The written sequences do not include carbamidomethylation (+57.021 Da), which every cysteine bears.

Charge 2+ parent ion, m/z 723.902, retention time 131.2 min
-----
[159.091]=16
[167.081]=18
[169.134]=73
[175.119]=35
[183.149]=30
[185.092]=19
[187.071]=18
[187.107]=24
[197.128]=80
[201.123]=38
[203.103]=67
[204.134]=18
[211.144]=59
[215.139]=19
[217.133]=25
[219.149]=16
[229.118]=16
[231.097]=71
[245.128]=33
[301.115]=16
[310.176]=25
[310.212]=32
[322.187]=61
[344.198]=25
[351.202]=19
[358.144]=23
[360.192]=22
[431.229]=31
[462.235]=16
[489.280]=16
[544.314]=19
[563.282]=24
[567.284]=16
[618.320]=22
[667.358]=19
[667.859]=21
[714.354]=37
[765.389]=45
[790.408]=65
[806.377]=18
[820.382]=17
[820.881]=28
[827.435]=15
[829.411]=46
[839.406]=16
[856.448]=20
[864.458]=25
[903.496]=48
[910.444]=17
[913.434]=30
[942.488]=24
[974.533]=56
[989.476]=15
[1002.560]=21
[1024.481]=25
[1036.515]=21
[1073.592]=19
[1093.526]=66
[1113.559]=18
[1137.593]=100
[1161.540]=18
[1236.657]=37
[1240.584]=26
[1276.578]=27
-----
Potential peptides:
  IPVYALGGITWEK	high
Elemental formula: C70H107N15O18
Calculated monoisotopic mass: 1445.7919 Da
Bonds covered: 8 of 12
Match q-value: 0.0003
Protein match: Putative thiamine-phosphate synthase 2 (thiE2, O67378)
Location: 154-166
Protein's organism: Aquifex aeolicus
Observed mass: 1445.789 Da
Peak annotations:
| m/z | ion |
|---|---|
| 159.09 | W immonium |
| 183.15 | a2 |
| 211.14 | b2 |
| 310.21 | b3 |
| 360.19 | int(PVY) |
| 431.23 | int(PVYA) |
| 462.24 | y3 |
| 544.31 | b5 |
| 563.28 | y4 |
| 667.36 | y12++ |
| 667.86 | y12++ iso1 |
| 790.41 | y7 |
| 903.50 | y8 |
| 974.53 | y9 |
| 1137.59 | y10 |
| 1236.66 | y11 |

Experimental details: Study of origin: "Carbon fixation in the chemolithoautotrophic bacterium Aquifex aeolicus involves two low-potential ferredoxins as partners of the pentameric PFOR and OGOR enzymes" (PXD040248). The sample analysed here came from Aquifex aeolicus. Experimental condition: strain: VF5; material: cells; medium: SME mineral medium with thiosulfate under H2/CO2; time: late exponential phase; extract: total protein extract (5% SDS), S-Trap digestion. The protein sample was treated with trypsin for digestion. The fragmentation method was HCD, and the measurements were made on Q Exactive.